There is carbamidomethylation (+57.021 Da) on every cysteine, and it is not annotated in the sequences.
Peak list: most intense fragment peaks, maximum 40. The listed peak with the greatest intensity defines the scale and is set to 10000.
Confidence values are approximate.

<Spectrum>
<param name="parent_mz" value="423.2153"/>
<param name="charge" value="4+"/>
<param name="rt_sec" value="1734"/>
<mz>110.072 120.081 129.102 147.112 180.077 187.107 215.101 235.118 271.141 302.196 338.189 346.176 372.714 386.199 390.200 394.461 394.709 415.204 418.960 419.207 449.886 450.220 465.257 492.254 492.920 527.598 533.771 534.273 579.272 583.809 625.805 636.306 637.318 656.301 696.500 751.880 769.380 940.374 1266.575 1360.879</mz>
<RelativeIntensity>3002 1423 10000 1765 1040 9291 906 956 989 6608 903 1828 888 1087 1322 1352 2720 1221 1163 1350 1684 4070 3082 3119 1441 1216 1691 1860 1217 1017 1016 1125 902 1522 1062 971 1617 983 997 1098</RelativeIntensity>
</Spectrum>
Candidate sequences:
#1 DVKPHNVMIDHQQ[Deamidated]K: 55%
#2 DVKPHNVMIDHQ[Deamidated]QK: 40%
Taxon: Homo sapiens
Measured neutral mass: 1688.832 Da
Fragment ions for the leading candidate: {"110.07": "H immonium", "129.10": "y1-H2O", "147.11": "y1", "187.11": "a2", "215.10": "b2", "271.14": "y4(2+)", "346.18": "b6(2+)", "418.96": "prec-NH3(4+)", "419.21": "prec-NH3(4+) M+1", "449.89": "y11(3+)", "579.27": "PHNVM internal", "625.81": "y10(2+)", "656.30": "y5", "769.38": "y6"}

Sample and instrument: Species sampled: Homo sapiens. Protein cleavage by trypsin. Fragmentation: HCD.